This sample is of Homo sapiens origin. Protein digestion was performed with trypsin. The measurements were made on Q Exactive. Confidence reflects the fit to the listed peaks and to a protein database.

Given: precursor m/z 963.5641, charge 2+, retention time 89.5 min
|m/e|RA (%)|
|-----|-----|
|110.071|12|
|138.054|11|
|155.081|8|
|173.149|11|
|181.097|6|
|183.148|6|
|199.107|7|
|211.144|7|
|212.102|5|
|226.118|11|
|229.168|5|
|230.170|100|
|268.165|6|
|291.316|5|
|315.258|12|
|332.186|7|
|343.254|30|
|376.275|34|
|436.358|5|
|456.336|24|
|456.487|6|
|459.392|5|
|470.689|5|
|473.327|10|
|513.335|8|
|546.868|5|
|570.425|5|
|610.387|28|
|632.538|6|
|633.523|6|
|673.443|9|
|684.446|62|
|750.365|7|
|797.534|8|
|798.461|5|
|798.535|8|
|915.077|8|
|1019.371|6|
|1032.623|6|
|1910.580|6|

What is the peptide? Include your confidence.
1) [TMT6plex]-LLLDIPLQT[Phospho]PHK[TMT6plex]: firm

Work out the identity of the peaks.
intact tag: 230.170
b4: 684.446
y1: 376.275
b1: 343.254
y3: 610.387
b2: 456.336
imm(H): 110.071
a1: 315.258
b5 isotope: 798.535
b5: 797.534
y2: 513.335
internal-IP: 211.144
internal-IP-CO: 183.148

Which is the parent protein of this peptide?
RANBP2-like and GRIP domain-containing protein 1 (RGPD1, P0DJD0), residues 1154 to 1165; the same sequence is also encoded elsewhere (other genes: 6).

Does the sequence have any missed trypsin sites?
There are none.

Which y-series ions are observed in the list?
y1, y2 and y3.

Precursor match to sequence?
The error is -1.1 ppm, given a calculated m/z of 963.5651.